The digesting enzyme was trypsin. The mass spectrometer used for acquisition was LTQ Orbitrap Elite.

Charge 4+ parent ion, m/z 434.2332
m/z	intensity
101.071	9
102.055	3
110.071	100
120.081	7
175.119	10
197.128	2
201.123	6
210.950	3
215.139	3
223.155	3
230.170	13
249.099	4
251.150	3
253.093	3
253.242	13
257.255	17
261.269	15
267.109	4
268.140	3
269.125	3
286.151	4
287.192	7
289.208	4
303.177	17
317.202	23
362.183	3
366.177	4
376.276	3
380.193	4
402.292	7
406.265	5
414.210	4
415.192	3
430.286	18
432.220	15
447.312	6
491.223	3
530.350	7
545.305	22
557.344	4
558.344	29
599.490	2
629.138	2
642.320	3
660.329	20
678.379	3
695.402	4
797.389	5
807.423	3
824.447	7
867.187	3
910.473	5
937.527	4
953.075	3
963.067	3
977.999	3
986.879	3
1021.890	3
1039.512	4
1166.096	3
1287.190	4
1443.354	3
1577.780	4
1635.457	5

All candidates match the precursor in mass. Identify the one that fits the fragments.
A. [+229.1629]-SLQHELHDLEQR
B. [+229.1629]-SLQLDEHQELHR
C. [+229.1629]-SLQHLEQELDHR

A.

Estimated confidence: firm, 99%
Assigned peaks: [(175.119, "y1"), (303.177, "y2"), (432.220, "y3"), (545.305, "y4"), (660.329, "y5"), (797.389, "y6"), (910.473, "y7"), (1039.512, "y8"), (317.202, "b1"), (430.286, "b2"), (558.344, "b3"), (695.402, "b4"), (824.447, "b5"), (937.527, "b6"), (286.151, "y2-NH3"), (414.210, "y3-H2O"), (415.192, "y3-NH3"), (642.320, "y5-H2O"), (678.379, "b4-NH3"), (807.423, "b5-NH3"), (289.208, "a1"), (402.292, "a2"), (530.350, "a3"), (223.155, "int(LH-CO)"), (249.099, "int(HE-H2O)"), (251.150, "int(LH)"), (253.093, "int(HD)"), (267.109, "int(HE)"), (362.183, "int(HEL-H2O)"), (366.177, "int(LHD)"), (380.193, "int(HEL)"), (101.071, "Q immonium"), (102.055, "E immonium"), (110.071, "H immonium"), (230.170, "cleaved tag")]